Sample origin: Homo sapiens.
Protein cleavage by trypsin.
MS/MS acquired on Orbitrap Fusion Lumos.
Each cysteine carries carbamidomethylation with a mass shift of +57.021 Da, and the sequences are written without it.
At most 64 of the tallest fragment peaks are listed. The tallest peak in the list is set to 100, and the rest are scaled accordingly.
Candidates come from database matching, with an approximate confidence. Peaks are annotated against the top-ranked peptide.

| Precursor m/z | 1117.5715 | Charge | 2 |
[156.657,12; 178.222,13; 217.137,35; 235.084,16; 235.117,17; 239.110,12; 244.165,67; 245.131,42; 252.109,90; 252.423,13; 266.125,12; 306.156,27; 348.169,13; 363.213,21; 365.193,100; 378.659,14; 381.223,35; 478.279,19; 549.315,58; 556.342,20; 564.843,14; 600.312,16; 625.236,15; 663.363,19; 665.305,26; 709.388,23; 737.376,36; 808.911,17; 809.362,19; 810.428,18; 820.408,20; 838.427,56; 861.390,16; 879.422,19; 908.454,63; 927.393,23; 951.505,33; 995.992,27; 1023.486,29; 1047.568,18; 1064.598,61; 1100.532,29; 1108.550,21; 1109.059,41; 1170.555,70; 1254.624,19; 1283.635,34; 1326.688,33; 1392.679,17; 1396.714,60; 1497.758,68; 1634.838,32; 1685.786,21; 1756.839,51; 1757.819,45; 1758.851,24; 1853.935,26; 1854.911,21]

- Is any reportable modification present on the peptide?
  No reportable modification.

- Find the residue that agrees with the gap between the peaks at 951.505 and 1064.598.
  The residue matching the gap of 113.093 is leucine or isoleucine (L/I), residue mass 113.084.

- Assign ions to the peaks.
  244.165: y2; 381.223: y3; 549.315: y5; 663.363: y6; 908.454: y9; 1023.486: y10; 1170.555: y11; 1283.635: y12; 1396.714: y13; 1497.758: y14; 1634.838: y15; 245.131: b2; 600.312: b5; 737.376: b6; 838.427: b7; 951.505: b8; 1064.598: b9; 1326.688: b11; 1853.935: b17; 995.992: b18^2+; 363.213: y3-18; 808.911: y15-18^2+; 820.408: b7-18; 1047.568: b9-17; 217.137: a2; 810.428: a7; 1108.550: prec-18^2+; 1109.059: prec-17^2+; 235.117: internal HP; 266.125: internal QH; 306.156: internal PAH

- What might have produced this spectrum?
  MLINQHTLIFDGSTNPAHPK
Assignment confidence: 99%

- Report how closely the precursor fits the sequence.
  Expected m/z 1117.5730; deviation -1.3 ppm.

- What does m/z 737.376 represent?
  The ion observed at m/z 737.376 is b6. It represents the first 6 residues (MLINQH), charge 1+.

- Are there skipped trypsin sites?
  No site was missed.